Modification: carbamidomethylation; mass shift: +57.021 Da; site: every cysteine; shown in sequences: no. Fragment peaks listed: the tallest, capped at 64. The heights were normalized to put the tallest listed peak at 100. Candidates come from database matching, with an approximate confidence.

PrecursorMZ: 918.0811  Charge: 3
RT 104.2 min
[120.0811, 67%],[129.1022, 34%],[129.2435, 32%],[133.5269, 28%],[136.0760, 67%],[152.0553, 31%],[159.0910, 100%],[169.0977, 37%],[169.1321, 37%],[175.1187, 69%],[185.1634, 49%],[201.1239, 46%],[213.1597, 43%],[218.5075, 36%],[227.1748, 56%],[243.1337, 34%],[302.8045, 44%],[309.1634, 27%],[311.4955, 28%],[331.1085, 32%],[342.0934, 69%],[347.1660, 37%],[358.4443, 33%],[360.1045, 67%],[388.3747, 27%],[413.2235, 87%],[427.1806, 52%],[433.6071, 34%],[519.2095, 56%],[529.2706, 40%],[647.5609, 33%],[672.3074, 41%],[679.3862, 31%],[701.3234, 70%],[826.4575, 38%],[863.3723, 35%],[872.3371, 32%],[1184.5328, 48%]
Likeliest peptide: EDDILILTADHGCDPTWQGSDHTR (60%)
Fragment matches:
159.0910,immonium W
175.1187,y1
342.0934,b3-H2O
360.1045,b3
413.2235,y3
672.3074,y6
1184.5328,y10

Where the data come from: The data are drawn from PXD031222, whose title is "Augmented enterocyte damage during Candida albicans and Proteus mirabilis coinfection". Species in the dataset: Candida albicans and Proteus mirabilis HI4320. Sample details: strain: HI4320; medium: KBM cell culture medium; treatment: none (unconditioned medium); time: 5 h. Digestion protease: trypsin. MS/MS acquired on Q Exactive HF.